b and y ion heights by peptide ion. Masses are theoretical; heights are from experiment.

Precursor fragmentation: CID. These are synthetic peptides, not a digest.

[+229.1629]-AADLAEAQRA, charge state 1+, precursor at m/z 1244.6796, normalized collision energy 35
x=758.416, y=100, ann=y7
x=1155.632, y=61, ann=b9
x=999.531, y=34, ann=b8
x=800.435, y=21, ann=b6
x=487.271, y=18, ann=b3
x=871.472, y=16, ann=b7
x=445.252, y=14, ann=y4
x=671.393, y=13, ann=b5
x=873.442, y=8, ann=y8
x=944.480, y=8, ann=y9
x=600.355, y=7, ann=b4
x=372.244, y=4, ann=b2
x=374.215, y=2, ann=y3
x=645.331, y=1, ann=y6

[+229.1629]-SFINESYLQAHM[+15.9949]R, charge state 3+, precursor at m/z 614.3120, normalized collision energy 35
x=577.355, y=100, ann=b3
x=658.309, y=82, ann=y5
x=530.250, y=65, ann=y4
x=691.398, y=65, ann=b4
x=820.440, y=59, ann=b5
x=833.908, y=59, ann=b12^2
x=459.213, y=47, ann=y3
x=1070.536, y=47, ann=b7
x=771.393, y=41, ann=y6
x=907.472, y=41, ann=b6
x=230.110, y=35, ann=y3^2
x=511.248, y=35, ann=y8^2
x=575.769, y=35, ann=y9^2
x=760.391, y=35, ann=b11^2
x=467.732, y=24, ann=y7^2
x=632.791, y=24, ann=y10^2
x=317.202, y=18, ann=b1
x=322.154, y=18, ann=y2
x=329.658, y=18, ann=y5^2
x=386.200, y=18, ann=y6^2
x=464.271, y=18, ann=b2
x=934.456, y=18, ann=y7
x=175.119, y=12, ann=y1
x=689.333, y=12, ann=y11^2
x=1021.488, y=12, ann=y8
x=1183.620, y=12, ann=b8

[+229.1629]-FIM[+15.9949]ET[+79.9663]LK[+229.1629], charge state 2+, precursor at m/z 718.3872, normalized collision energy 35
x=670.374, y=100, ann=y3
x=637.358, y=76, ann=b3
x=489.360, y=15, ann=y2
x=490.323, y=7, ann=b2
x=376.276, y=6, ann=y1
x=377.239, y=3, ann=b1
x=766.401, y=3, ann=b4
x=1060.499, y=2, ann=b6
x=946.452, y=1, ann=y5
x=947.415, y=1, ann=b5
x=1059.536, y=1, ann=y6

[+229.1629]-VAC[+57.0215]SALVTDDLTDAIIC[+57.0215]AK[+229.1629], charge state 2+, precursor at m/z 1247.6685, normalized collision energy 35
x=904.549, y=100, ann=y6
x=831.460, y=97, ann=b6
x=930.528, y=93, ann=b7
x=832.442, y=75, ann=y13^2
x=1146.603, y=66, ann=b9
x=720.428, y=62, ann=y4
x=607.344, y=61, ann=y3
x=1564.809, y=58, ann=y12
x=718.376, y=55, ann=b5
x=1590.788, y=47, ann=b13
x=1261.630, y=43, ann=b10
x=1348.734, y=43, ann=y10
x=833.512, y=34, ann=y5
x=1776.961, y=30, ann=y14
x=1031.576, y=29, ann=b8
x=1120.623, y=29, ann=y8
x=1663.877, y=25, ann=y13
x=647.338, y=24, ann=b4
x=447.313, y=21, ann=y2
x=1019.576, y=21, ann=y7
x=1374.714, y=20, ann=b11
x=376.276, y=19, ann=y1
x=1463.761, y=18, ann=y11
x=560.306, y=16, ann=b3
x=1774.909, y=16, ann=b15
x=400.276, y=13, ann=b2
x=1887.994, y=13, ann=b16
x=1661.825, y=10, ann=b14
x=1475.761, y=8, ann=b12
x=1847.999, y=8, ann=y15
x=1048.034, y=7, ann=y17^2
x=1083.553, y=5, ann=y18^2
x=732.384, y=4, ann=y11^2
x=888.984, y=3, ann=y14^2
x=924.503, y=3, ann=y15^2
x=617.357, y=2, ann=y9^2
x=782.908, y=2, ann=y12^2
x=968.019, y=2, ann=y16^2

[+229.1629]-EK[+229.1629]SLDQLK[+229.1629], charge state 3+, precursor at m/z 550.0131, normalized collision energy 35
x=516.310, y=100, ann=b5^2
x=617.418, y=30, ann=y3
x=376.276, y=10, ann=y1
x=458.797, y=9, ann=b4^2
x=580.340, y=9, ann=b6^2
x=636.882, y=7, ann=b7^2
x=645.413, y=6, ann=y7^2
x=359.213, y=5, ann=b1
x=489.360, y=5, ann=y2
x=732.445, y=5, ann=y4
x=402.255, y=3, ann=b3^2
x=932.561, y=1, ann=y6
x=1031.614, y=1, ann=b5

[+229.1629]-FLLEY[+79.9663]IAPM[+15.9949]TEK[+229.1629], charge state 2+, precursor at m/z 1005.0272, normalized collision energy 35
x=1159.600, y=100, ann=b7
x=850.454, y=59, ann=y5
x=975.479, y=54, ann=b5
x=1088.563, y=38, ann=b6
x=921.491, y=33, ann=y6
x=376.276, y=32, ann=y1
x=732.449, y=25, ann=b4
x=603.407, y=23, ann=b3
x=490.323, y=22, ann=b2
x=1519.732, y=19, ann=y10
x=377.239, y=15, ann=b1
x=1633.779, y=14, ann=b11
x=1277.605, y=12, ann=y8
x=1034.575, y=10, ann=y7
x=1632.816, y=8, ann=y11
x=606.366, y=7, ann=y3
x=505.318, y=6, ann=y2
x=1406.648, y=6, ann=y9
x=816.911, y=5, ann=y11^2
x=1403.688, y=5, ann=b9
x=703.827, y=4, ann=y9^2
x=753.401, y=4, ann=y4
x=760.369, y=4, ann=y10^2
x=1256.653, y=4, ann=b8
x=639.306, y=1, ann=y8^2
x=1504.736, y=1, ann=b10

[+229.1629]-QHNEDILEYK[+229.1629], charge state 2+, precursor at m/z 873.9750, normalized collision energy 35
x=853.400, y=100, ann=b5
x=894.550, y=81, ann=y5
x=539.339, y=73, ann=y2
x=1389.721, y=48, ann=y9
x=1208.611, y=47, ann=b8
x=781.466, y=37, ann=y4
x=668.382, y=31, ann=y3
x=1252.662, y=29, ann=y8
x=966.484, y=26, ann=b6
x=1009.577, y=26, ann=y6
x=376.276, y=23, ann=y1
x=1079.568, y=23, ann=b7
x=738.373, y=22, ann=b4
x=358.229, y=20, ann=b1
x=695.364, y=18, ann=y9^2
x=609.331, y=17, ann=b3
x=1138.619, y=17, ann=y7
x=1371.674, y=16, ann=b9
x=495.288, y=14, ann=b2
x=540.288, y=10, ann=b7^2
x=427.204, y=3, ann=b5^2
x=686.341, y=3, ann=b9^2
x=483.746, y=2, ann=b6^2
x=604.809, y=2, ann=b8^2
x=505.292, y=1, ann=y6^2